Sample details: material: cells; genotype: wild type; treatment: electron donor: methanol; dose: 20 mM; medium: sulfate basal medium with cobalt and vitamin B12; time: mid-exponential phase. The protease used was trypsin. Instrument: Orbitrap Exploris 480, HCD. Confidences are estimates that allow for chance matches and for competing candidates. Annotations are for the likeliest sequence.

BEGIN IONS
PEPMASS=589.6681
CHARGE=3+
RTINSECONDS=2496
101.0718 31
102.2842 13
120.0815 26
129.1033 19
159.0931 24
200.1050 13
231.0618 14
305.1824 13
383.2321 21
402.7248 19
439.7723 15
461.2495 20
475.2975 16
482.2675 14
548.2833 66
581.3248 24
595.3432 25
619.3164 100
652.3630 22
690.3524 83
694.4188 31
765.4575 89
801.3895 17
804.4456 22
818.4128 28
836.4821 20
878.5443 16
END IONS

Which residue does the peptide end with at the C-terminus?
It is arginine (R).

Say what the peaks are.
461.2495 = y4 | 548.2833 = y5 +S | 619.3164 = y6 +A | 690.3524 = y7 +A | 818.4128 = y8 +Q | 595.3432 = b6 | 694.4188 = b7 +V | 765.4575 = b8 +A | 878.5443 = b9 +L | 801.3895 = y8-NH3 | 200.1050 = int. AQ | 482.2675 = int. PEALA | 101.0718 = Q immonium

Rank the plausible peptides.
IPEALAVALAQAASTGQR
Estimated confidence: near certain, 98%

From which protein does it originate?
Metal-dependent carboxypeptidase (C3Y92_08940, A0A4P6HLB2, Solidesulfovibrio carbinolicus), residues 100 to 117.

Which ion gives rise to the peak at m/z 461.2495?
What appears at m/z 461.2495 is y4, namely the last 4 residues (TGQR), charge 1+.

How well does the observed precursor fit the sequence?
The m/z should be 589.6635 in theory, so the error is +7.8 ppm.